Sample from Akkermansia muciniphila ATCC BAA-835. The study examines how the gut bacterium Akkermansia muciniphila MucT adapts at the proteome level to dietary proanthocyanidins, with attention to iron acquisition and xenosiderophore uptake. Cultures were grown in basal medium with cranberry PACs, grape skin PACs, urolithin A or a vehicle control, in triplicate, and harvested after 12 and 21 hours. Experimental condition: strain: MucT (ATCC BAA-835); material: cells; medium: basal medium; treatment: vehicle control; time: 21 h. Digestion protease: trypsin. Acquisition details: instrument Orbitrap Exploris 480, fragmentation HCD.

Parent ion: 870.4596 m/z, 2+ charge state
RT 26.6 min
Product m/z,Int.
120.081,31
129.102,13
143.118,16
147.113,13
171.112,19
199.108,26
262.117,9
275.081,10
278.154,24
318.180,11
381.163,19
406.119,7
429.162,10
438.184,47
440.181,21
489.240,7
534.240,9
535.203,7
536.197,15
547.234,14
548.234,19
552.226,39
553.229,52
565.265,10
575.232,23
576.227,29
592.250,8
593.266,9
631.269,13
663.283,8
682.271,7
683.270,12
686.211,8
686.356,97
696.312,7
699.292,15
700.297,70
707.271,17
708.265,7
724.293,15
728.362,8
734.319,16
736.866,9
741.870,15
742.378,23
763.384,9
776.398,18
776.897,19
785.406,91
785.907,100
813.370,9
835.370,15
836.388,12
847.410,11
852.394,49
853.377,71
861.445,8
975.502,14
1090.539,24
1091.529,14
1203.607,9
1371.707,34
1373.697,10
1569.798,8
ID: GIPTPAIDKLAEQGC(+71.04)R
ID confidence: 70%
Other contenders: none
Measured neutral mass: 1738.905 Da
Identified fragments: 143.12 = a2, 171.11 = b2, 534.24 = y4, 663.28 = y5, 686.36 = y12++, 728.36 = y13-NH3++, 734.32 = y6, 736.87 = y13++, 776.40 = y14-H2O++, 776.90 = y14-NH3++, 785.41 = y14++, 785.91 = y14++ isotope, 847.41 = y7, 861.45 = p-H2O++, 975.50 = y8, 1090.54 = y9, 1203.61 = y10, 1371.71 = y12, 1569.80 = y14